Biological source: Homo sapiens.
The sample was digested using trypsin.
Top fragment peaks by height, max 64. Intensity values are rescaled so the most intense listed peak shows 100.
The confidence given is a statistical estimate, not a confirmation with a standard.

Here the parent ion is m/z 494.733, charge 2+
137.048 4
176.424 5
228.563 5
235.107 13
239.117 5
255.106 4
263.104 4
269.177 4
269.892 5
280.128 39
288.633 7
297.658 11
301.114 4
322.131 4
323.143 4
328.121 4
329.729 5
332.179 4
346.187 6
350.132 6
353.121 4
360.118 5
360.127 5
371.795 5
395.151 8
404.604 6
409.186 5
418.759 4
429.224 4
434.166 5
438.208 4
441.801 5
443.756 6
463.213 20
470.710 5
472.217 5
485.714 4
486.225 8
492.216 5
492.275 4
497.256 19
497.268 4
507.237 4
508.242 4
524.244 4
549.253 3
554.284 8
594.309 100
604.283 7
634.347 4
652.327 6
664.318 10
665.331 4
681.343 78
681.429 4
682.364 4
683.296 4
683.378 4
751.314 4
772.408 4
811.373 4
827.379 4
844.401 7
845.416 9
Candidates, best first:
#1 [Carbamidomethyl]-SYSPAHNR, probability 0.80
Precursor neutral mass: 987.451 Da
Peak annotations:
m/z 497.256: y4
m/z 594.309: y5
m/z 297.658: y5(2+)
m/z 681.343: y6
m/z 844.401: y7
m/z 395.151: b3
m/z 492.216: b4
m/z 664.318: y6-NH3
m/z 827.379: y7-NH3
m/z 280.128: a2
m/z 486.225: prec-NH3(2+)
m/z 323.143: internal-AHN